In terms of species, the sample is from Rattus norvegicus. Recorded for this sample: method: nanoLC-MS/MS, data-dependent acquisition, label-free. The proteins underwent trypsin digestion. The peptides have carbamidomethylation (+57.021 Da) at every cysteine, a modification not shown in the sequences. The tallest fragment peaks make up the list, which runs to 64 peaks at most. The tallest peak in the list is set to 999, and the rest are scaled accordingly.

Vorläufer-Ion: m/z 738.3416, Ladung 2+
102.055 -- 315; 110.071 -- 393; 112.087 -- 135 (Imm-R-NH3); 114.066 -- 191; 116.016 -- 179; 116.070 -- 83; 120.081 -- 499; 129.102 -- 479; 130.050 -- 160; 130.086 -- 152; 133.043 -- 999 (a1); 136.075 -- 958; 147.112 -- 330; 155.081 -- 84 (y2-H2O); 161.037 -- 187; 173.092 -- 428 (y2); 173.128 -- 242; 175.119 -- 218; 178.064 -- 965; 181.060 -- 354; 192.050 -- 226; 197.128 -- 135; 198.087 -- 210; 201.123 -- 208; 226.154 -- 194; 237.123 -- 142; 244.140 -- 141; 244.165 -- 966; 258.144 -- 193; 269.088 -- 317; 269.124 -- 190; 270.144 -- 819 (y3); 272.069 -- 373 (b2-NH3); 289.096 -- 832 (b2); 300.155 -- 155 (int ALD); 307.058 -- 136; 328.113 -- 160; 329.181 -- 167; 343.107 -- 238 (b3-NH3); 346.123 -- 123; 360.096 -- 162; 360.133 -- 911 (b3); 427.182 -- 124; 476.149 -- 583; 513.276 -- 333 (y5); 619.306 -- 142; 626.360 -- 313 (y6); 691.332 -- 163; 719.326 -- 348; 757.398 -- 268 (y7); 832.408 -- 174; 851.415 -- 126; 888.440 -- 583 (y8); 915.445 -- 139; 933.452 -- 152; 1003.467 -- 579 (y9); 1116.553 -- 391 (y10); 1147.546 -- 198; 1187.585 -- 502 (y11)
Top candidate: CQALDMMISRPPG
P(correct): 0.99
Other candidates: none close
Molecular formula: C60H102N18O19S3 | Precursor mass error: -3.0 ppm | Matched intensity: 41% | Bond coverage: 9 of 12 | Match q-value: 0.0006